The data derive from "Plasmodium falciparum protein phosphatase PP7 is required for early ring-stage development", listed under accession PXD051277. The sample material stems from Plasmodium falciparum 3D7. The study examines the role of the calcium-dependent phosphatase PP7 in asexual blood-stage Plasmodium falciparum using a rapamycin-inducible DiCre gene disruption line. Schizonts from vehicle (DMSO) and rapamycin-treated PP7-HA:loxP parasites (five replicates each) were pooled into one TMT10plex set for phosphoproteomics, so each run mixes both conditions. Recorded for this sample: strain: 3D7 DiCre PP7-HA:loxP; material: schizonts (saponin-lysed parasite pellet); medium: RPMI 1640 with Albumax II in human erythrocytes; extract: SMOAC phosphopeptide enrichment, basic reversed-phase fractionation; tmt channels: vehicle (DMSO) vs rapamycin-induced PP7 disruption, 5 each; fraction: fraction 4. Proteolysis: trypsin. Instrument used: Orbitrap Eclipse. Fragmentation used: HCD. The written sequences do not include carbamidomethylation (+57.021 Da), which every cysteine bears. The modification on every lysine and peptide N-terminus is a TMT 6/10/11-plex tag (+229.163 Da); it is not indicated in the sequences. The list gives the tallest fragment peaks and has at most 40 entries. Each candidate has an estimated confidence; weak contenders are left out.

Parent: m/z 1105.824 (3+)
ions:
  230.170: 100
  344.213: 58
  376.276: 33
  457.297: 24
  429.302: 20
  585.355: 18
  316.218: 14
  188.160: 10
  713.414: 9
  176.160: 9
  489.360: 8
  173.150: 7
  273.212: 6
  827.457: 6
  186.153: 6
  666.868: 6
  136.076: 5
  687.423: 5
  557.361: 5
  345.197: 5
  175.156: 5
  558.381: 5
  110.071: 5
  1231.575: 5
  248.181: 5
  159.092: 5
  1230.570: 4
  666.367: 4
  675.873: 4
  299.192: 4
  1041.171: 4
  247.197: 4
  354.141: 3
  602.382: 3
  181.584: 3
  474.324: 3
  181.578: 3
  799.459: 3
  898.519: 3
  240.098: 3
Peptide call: NIQQNQCDQWEDNRYT[Phospho]QES[Phospho]IK (0.55); NIQQNQCDQWEDNRY[Phospho]TQES[Phospho]IK (0.45)
Too few site-determining ions to place the modification firmly.
Measured neutral mass: 3314.450 Da
Labelled peaks, assuming the first:
- y1, 376.276
- y2, 489.360
- b1, 344.213
- b2, 457.297
- b3, 585.355
- b4, 713.414
- b5, 827.457
- b8, 1230.570
- y3-H3PO4, 558.381
- y4-H3PO4, 687.423
- a1, 316.218
- a2, 429.302
- a3, 557.361
- a5, 799.459
- Imm-Y, 136.076
- Imm-W, 159.092
- tag ion, 230.170
- b8 13C, 1231.575